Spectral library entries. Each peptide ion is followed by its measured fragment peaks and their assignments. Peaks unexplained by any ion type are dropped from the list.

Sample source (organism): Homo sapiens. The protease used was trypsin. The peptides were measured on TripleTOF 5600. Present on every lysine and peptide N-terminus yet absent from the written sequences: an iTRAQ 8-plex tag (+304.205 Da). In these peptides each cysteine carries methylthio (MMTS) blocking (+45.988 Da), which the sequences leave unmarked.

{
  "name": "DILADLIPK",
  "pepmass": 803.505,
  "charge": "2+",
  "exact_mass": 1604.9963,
  "productMz": [420.241, 451.320, 533.321, 548.370, 618.407, 646.402, 717.454, 927.548, 945.556, 960.610, 1058.660, 1073.689],
  "rel_int": [67, 8, 19, 100, 8, 17, 22, 6, 30, 8, 41, 11],
  "label": ["b1+", "y1+", "b2+", "y2+", "a3+", "b3+", "b4+", "b6-H2O+", "b6+", "y6+", "b7+", "y7+"]
}
Conf.: near certain, 99%

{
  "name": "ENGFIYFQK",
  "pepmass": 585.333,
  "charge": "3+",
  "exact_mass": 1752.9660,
  "productMz": [136.075, 305.208, 434.252, 451.314, 562.355, 579.362, 605.317, 726.446, 752.382, 865.472, 889.492],
  "rel_int": [43, 17, 15, 100, 16, 17, 17, 9, 28, 47, 6],
  "label": ["imm(Y)", "intact tag", "b1+", "y1+", "y2-NH3+", "y2+", "b3+", "y3+", "b4+", "b5+", "y4+"]
}
Conf.: very likely, 90%

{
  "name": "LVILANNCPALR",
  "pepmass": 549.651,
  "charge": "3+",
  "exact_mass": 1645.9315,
  "productMz": [141.102, 157.134, 158.094, 169.098, 175.120, 185.130, 229.095, 271.178, 288.205, 305.213, 359.243, 390.302, 418.292, 439.268, 456.293, 489.370, 517.362, 588.262, 602.452, 605.288, 630.445, 702.311, 719.333, 743.530, 814.560, 816.345, 833.375, 887.388, 904.415, 1000.471, 1017.497],
  "rel_int": [7, 4, 3, 8, 14, 3, 5, 5, 4, 11, 6, 9, 85, 9, 34, 11, 100, 3, 6, 20, 71, 4, 13, 17, 3, 7, 30, 10, 23, 2, 8],
  "label": ["internal-PA-CO", "internal-LA-CO", "y1-NH3+", "internal-PA", "y1+", "internal-LA", "internal-NN", "y2-NH3+", "y2+", "intact tag", "y3+", "a1+", "b1+", "y4-NH3+", "y4+", "a2+", "b2+", "y5-NH3+", "a3+", "y5+", "b3+", "y6-NH3+", "y6+", "b4+", "b5+", "y7-NH3+", "y7+", "y8-NH3+", "y8+", "y9-NH3+", "y9+"]
}
Conf.: near certain, 99%

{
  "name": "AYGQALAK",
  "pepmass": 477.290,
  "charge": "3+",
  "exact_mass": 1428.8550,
  "productMz": [101.070, 136.076, 157.133, 185.127, 186.087, 221.093, 305.211, 348.255, 376.247, 451.316, 511.316, 522.352, 539.315, 596.334, 635.432, 706.476, 724.388, 767.432, 795.428],
  "rel_int": [4, 31, 12, 7, 11, 7, 16, 6, 100, 62, 13, 70, 3, 5, 14, 8, 61, 5, 8],
  "label": ["imm(Q)", "imm(Y)", "internal-AL-CO", "internal-AL", "internal-GQ", "internal-YG", "intact tag", "a1+", "b1+", "y1+", "a2+", "y2+", "b2+", "b3+", "y3+", "y4+", "b4+", "a5+", "b5+"]
}
Conf.: near certain, 99%

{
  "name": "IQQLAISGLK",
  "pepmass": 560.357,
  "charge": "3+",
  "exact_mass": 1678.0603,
  "productMz": [390.305, 418.296, 451.317, 546.347, 564.399, 621.428, 646.416, 674.416, 708.450, 821.535, 858.523, 971.608],
  "rel_int": [14, 100, 70, 16, 16, 12, 9, 47, 22, 14, 25, 6],
  "label": ["a1+", "b1+", "y1+", "b2+", "y2+", "y3+", "a3+", "b3+", "y4+", "y5+", "b5+", "b6+"]
}
Conf.: near certain, 99%

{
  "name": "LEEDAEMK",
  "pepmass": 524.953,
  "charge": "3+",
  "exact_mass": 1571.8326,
  "productMz": [102.055, 104.053, 291.682, 305.210, 418.293, 451.315, 547.340, 582.355, 676.383, 693.404, 711.408, 791.412, 862.442, 991.487],
  "rel_int": [12, 15, 9, 31, 64, 100, 57, 56, 17, 10, 10, 77, 18, 20],
  "label": ["imm(E)", "imm(M)", "y2++", "intact tag", "b1+", "y1+", "b2+", "y2+", "b3+", "y3-H2O+", "y3+", "b4+", "b5+", "b6+"]
}
Conf.: near certain, 99%